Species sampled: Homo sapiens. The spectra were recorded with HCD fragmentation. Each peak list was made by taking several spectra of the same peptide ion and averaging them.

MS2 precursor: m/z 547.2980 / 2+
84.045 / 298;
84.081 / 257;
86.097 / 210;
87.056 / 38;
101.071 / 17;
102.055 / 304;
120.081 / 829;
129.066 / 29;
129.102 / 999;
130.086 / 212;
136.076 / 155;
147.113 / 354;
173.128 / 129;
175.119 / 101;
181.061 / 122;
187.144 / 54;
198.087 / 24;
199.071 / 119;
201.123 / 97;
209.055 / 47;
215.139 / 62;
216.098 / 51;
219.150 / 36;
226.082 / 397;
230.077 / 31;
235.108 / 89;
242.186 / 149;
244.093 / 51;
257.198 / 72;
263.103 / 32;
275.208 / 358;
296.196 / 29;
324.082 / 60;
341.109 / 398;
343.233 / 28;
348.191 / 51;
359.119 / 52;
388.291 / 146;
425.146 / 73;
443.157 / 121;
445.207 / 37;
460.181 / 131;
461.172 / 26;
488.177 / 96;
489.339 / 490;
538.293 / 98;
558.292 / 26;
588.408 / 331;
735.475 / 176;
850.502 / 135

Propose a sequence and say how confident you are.
ENDFVTLKK (prob. 99%)

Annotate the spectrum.
84.045	immonium E-H2O
84.081	immonium K-NH3
86.097	immonium L/I
87.056	immonium N
102.055	a1+
120.081	immonium F
129.102	y1-H2O+
130.086	y1-NH3+
147.113	y1+
173.128	internal VT-CO
187.144	internal TL-CO
201.123	internal VT
215.139	internal TL
216.098	a2+
226.082	b2-H2O+
230.077	internal ND
235.108	internal DF-CO
242.186	internal LK
244.093	b2+
257.198	y2-H2O+
263.103	internal DF
275.208	y2+
341.109	b3-H2O+
343.233	internal TLK
348.191	internal FVT
359.119	b3+
388.291	y3+
488.177	b4-H2O+
489.339	y4+
538.293	parent-H2O++
588.408	y5+
735.475	y6+
850.502	y7+

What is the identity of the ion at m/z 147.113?
The peak at m/z 147.113 belongs to y1+, i.e. the last residue (K), charge 1+.

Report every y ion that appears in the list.
y1, y2, y3, y4, y5, y6 and y7.